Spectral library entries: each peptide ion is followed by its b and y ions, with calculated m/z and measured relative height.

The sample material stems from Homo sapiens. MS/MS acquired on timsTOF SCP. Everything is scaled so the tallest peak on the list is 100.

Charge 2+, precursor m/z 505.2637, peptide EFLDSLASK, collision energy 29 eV
305.18 / 30 y3+
418.27 / 30 y4+
505.30 / 34 y5+
620.32 / 100 y6+
733.41 / 23 y7+
863.41 / 29 b8+
880.48 / 12 y8+

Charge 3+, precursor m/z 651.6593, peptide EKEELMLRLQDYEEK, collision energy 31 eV
258.14 / 63 b2+
276.16 / 100 y2+
387.19 / 42 b3+
516.23 / 52 b4+
568.26 / 50 y4+
597.31 / 66 y9++
635.84 / 85 b10++
662.83 / 34 y10++
683.29 / 39 y5+
719.37 / 69 y11++
783.90 / 57 y12++
839.41 / 48 b13++
848.42 / 68 y13++
903.93 / 31 b14++
912.46 / 5 y14++
924.43 / 43 y7+

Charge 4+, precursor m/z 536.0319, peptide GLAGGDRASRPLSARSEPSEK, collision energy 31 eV
276.16 / 39 y2+
460.24 / 59 y4+
471.25 / 39 b10++
495.75 / 72 y9++
519.78 / 79 b11++
600.81 / 100 y11++
655.35 / 47 b14++
832.42 / 25 y7+

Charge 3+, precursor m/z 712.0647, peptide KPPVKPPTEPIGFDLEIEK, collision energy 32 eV
226.15 / 100 b2+
276.16 / 48 y2+
422.28 / 48 b4+
487.79 / 80 b9++
536.31 / 79 b10++
580.81 / 93 y10++
592.86 / 45 b11++
621.37 / 71 b12++
631.37 / 20 y5+
647.42 / 63 b6+
746.39 / 33 y6+
752.41 / 69 b14++
792.91 / 46 y14++
808.96 / 45 b15++
856.96 / 60 y15++
873.48 / 38 b16++
893.46 / 26 y7+
950.48 / 52 y8+
955.02 / 67 y17++
974.57 / 27 b9+
1003.55 / 45 y18++
1063.57 / 37 y9+
1160.62 / 42 y10+

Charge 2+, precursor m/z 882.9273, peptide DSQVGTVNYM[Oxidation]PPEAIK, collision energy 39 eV
331.12 / 83 b3+
430.19 / 99 b4+
588.26 / 95 b6+
654.38 / 53 y6+
687.33 / 100 b7+
1078.52 / 80 y9+

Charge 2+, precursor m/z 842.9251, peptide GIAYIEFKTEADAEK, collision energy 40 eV
242.15 / 33 b3+
276.16 / 40 y2+
347.19 / 61 y3+
405.21 / 100 b4+
462.22 / 29 y4+
518.30 / 34 b5+
533.26 / 47 y5+
647.34 / 46 b6+
662.30 / 38 y6+
763.35 / 32 y7+
794.41 / 17 b7+
891.44 / 37 y8+
922.50 / 4 b8+
1023.55 / 3 b9+
1038.51 / 40 y9+
1167.55 / 36 y10+
1280.64 / 26 y11+
1338.66 / 27 b12+
1409.69 / 19 b13+
1514.74 / 36 y13+

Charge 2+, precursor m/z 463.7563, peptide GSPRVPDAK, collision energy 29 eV
218.15 / 26 y2+
333.18 / 45 y3+
398.21 / 79 b4+
430.23 / 17 y4+
497.28 / 60 b5+
529.30 / 17 y5+
594.34 / 55 b6+
685.40 / 22 y6+
709.36 / 100 b7+
780.40 / 74 b8+
782.45 / 37 y7+

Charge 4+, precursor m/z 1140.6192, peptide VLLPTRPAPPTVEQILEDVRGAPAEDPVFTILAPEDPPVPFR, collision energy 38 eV
419.24 / 56 y3+
527.27 / 100 y9++
615.36 / 36 y5+
712.41 / 64 y6+
1053.54 / 37 y9+
1124.57 / 45 y10+

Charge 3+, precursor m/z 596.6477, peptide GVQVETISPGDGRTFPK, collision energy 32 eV
244.17 / 36 y2+
285.16 / 98 b3+
384.22 / 50 b4+
391.23 / 33 y3+
439.23 / 65 y8++
487.76 / 65 y9++
513.27 / 35 b5+
531.27 / 51 y10++
587.81 / 56 y11++
614.31 / 29 b6+
638.34 / 63 y12++
702.86 / 100 y13++
705.40 / 23 y6+
752.39 / 93 y14++
816.42 / 27 y15++
820.43 / 30 y7+
821.42 / 24 b16++
877.45 / 32 y8+
911.48 / 21 b9+
974.51 / 51 y9+
1061.54 / 41 y10+
1174.62 / 4 y11+
1275.67 / 21 y12+

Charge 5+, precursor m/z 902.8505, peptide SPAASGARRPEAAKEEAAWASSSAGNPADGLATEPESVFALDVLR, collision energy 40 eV
387.27 / 100 y3+
502.30 / 49 y4+
615.38 / 39 y5+
623.35 / 88 y11++
686.42 / 69 y6+
833.49 / 34 y7+
875.95 / 42 b18++
932.56 / 6 y8+
968.98 / 15 b19++
1091.54 / 55 b22++
1148.63 / 35 y10+
1245.68 / 32 y11+
1256.10 / 53 b26++
1475.77 / 37 y13+